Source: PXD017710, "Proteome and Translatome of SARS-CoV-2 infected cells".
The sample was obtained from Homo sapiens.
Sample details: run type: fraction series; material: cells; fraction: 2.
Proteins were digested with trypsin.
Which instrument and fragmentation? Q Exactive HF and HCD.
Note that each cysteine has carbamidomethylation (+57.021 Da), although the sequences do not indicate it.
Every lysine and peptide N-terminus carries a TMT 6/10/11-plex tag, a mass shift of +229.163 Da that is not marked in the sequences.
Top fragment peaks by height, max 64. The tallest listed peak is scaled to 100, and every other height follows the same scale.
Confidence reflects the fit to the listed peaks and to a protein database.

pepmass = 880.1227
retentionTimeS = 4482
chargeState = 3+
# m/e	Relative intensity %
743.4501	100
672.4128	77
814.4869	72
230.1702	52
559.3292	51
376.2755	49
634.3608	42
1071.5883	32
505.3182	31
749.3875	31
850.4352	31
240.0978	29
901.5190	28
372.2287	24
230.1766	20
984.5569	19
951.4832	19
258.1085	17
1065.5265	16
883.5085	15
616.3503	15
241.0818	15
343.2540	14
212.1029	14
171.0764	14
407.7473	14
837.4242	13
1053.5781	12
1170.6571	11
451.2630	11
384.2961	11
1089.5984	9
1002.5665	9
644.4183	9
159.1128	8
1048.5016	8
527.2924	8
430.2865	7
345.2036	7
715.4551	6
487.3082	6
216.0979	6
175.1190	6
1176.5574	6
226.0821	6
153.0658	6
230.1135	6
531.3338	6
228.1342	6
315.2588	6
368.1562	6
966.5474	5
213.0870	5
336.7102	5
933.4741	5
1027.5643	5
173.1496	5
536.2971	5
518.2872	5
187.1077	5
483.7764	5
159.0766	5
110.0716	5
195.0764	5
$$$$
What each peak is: [(159.0766, "internal-AS"), (159.1128, "internal-SV-CO"), (187.1077, "internal-SV"), (212.1029, "internal-AAS-H2O"), (216.0979, "internal-NT"), (228.1342, "internal-VQ"), (230.1135, "internal-AAS"), (230.1702, "cleaved tag"), (240.0978, "internal-QE-H2O"), (258.1085, "internal-QE"), (315.2588, "a1"), (343.2540, "b1"), (376.2755, "y1"), (430.2865, "b2"), (487.3082, "y2-H2O"), (505.3182, "y2"), (531.3338, "a3"), (559.3292, "b3"), (616.3503, "y3-H2O"), (634.3608, "y3"), (644.4183, "a4"), (672.4128, "b4"), (715.4551, "a5"), (743.4501, "b5"), (749.3875, "y4"), (814.4869, "b6"), (850.4352, "y5"), (883.5085, "b7-H2O"), (901.5190, "b7"), (933.4741, "y6-H2O"), (951.4832, "y6"), (984.5569, "b8-H2O"), (1002.5665, "b8"), (1048.5016, "y7-NH3"), (1065.5265, "y7"), (1071.5883, "b9-H2O"), (1089.5984, "b9"), (1170.6571, "b10-H2O"), (1176.5574, "y8-NH3")]
Possible peptides:
* LSELAASTSVQEQNTTDEEK (very high, 99%)
Calculated monoisotopic mass: 2637.3387 Da
Explained intensity: 80%
Cleavages seen: 16 of 19
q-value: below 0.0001
Protein: Protein CLEC16A (CLEC16A, Q2KHT3)
Organism: Homo sapiens
Precursor neutral mass: 2637.346 Da
Residues the ladder does not order: V10-Q13